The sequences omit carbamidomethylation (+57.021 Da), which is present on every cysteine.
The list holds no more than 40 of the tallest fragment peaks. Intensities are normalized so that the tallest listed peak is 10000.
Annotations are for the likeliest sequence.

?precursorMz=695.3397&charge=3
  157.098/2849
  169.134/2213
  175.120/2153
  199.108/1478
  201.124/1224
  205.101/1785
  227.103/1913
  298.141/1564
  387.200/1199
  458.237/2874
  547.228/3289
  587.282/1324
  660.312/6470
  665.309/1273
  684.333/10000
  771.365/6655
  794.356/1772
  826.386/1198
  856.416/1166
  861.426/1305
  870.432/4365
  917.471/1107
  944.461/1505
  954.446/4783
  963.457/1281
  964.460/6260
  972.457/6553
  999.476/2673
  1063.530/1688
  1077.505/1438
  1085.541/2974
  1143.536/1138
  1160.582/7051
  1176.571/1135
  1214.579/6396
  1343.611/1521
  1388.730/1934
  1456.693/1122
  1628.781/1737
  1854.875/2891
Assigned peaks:
175.12 y1 +R
387.20 y3 +PD
458.24 y4 +A
587.28 y5 +E
684.33 y6 +P
771.37 y7 +S
870.43 y8 +V
999.48 y9 +E
547.23 b4
660.31 b5 +L
972.46 b8 +PSQ
1085.54 b9 +L
1214.58 b10 +E
826.39 b7-H2O
954.45 b8-H2O
944.46 a8
199.11 internal PE-CO
227.10 internal PE
298.14 internal PEA
Call: [Acetyl]-TEHHLPSQLEVSPEAPDR
Reliability: 0.99
Formula: C89H138N26O32; Theoretical neutral mass: 2082.9970 Da; Error: +0.1 ppm; Explained intensity: 61%; Cleavages seen: 11 of 17; Order taken from the database: T1-H4, P6-Q8, P16-D17

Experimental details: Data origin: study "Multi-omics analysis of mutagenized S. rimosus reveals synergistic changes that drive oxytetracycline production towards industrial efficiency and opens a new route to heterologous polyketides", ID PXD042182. The analysed material came from Streptomyces rimosus subsp. rimosus. Sample details: material: cells. Proteins were subjected to digestion with trypsin. Instrument of acquisition: Q Exactive HF. Fragments with a clear isotope pattern were recalculated as singly charged ions.